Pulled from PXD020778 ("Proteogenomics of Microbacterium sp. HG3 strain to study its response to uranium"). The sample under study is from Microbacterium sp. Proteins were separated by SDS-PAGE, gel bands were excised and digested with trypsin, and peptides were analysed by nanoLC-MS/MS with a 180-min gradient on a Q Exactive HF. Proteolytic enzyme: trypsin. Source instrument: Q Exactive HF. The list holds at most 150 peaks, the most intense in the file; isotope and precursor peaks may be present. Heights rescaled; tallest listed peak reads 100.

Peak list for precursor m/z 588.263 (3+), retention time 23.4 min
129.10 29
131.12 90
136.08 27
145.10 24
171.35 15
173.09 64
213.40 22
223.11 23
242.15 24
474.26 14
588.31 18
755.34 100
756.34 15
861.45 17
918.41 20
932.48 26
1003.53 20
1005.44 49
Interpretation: LQSYEHSYPHC[Carbamidomethyl]WR [high, 90%]
Modified residues: carbamidomethylation on C11
Bond coverage: 4 of 12
Observed mass: 1761.767 Da
Assignments:
755.34: y5
918.41: y6
1005.44: y7
242.15: b2
136.08: Y immonium
756.34: y5 13C